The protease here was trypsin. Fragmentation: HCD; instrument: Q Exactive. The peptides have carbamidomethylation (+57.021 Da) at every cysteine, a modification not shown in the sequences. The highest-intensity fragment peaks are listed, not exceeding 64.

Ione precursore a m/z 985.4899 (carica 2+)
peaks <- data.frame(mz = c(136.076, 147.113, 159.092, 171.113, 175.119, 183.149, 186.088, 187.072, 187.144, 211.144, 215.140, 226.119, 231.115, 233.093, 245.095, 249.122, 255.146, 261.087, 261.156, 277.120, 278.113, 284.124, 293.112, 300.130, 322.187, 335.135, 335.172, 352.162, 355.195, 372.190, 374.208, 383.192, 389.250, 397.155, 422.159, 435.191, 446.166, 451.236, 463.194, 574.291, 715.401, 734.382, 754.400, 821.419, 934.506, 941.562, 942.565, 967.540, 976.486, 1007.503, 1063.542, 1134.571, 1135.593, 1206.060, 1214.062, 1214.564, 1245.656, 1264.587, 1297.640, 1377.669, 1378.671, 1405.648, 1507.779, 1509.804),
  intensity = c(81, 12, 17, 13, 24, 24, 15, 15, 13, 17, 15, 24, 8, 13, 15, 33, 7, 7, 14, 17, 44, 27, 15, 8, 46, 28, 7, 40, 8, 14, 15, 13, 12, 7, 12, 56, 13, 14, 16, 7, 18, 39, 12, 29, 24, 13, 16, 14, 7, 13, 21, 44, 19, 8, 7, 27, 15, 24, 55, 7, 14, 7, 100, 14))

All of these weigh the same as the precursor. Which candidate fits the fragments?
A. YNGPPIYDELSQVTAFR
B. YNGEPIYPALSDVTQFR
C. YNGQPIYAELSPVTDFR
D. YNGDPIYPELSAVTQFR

Best fit: C
In terms of matched b and y ions, the counts are 4 for A, 4 for B, 13 for C and 4 for D.

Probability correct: 99%
Annotated peaks: 136.076 is immonium Y | 175.119 is y1 | 183.149 is int(PI-CO) | 186.088 is int(GQ) | 211.144 is int(PI) | 226.119 is int(QP) | 261.087 is b2-NH3 | 278.113 is b2 | 300.130 is int(NGQ) | 322.187 is y2 | 335.135 is b3 | 374.208 is int(PIY) | 446.166 is b4-NH3 | 463.194 is b4 | 574.291 is int(PIYAE) | 734.382 is y6 | 754.400 is y13++ | 821.419 is y7 | 934.506 is y8 | 976.486 is prec-H2O++ | 1063.542 is y9 | 1134.571 is y10 | 1297.640 is y11 | 1507.779 is y13